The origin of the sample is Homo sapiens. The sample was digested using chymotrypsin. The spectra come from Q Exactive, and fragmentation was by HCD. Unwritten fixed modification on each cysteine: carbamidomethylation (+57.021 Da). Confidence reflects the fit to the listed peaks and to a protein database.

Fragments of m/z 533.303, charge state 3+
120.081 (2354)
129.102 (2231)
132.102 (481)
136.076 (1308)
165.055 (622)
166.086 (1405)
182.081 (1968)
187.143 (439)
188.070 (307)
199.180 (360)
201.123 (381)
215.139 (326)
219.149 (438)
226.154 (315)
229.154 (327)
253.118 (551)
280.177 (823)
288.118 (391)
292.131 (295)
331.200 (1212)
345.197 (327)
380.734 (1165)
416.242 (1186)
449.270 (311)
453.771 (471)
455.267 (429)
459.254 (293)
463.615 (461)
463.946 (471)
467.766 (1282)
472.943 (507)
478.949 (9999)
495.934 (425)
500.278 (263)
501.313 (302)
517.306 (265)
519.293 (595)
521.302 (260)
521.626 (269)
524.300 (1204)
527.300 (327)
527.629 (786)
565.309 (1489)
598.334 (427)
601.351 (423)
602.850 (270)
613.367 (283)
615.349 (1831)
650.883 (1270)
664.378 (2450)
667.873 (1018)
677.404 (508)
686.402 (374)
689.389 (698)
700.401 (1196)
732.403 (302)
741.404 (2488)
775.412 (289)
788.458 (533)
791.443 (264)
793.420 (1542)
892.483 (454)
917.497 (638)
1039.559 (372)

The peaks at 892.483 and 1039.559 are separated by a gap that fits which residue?
The residue mass of phenylalanine (F) is 147.068, which matches the gap of 147.076.

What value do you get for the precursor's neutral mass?
It is 1596.887 Da, since (m/z − 1.00728) × 3 gives that value.

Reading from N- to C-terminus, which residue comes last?
Tyrosine (Y)

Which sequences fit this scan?
VFRRFVEVGRVAY
Conf.: very strong

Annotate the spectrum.
741.404	y12-NH3++
664.378	y6
120.081	imm(F)
182.081	y1
615.349	b10-NH3++
793.420	y7
565.309	y5
136.076	imm(Y)
467.766	b7++
700.401	b12-NH3++
667.873	y11-NH3++
280.177	b4++
527.629	p-NH3+++
689.389	b5-NH3
917.497	b7-NH3
253.118	y2
788.458	b6-NH3
892.483	y8
219.149	a2
598.334	y10++
1039.559	y9
527.300	p-H2O+++
345.197	b5-NH3++
459.254	b7-NH3++
775.412	y7-H2O
517.306	b8++
500.278	y12+++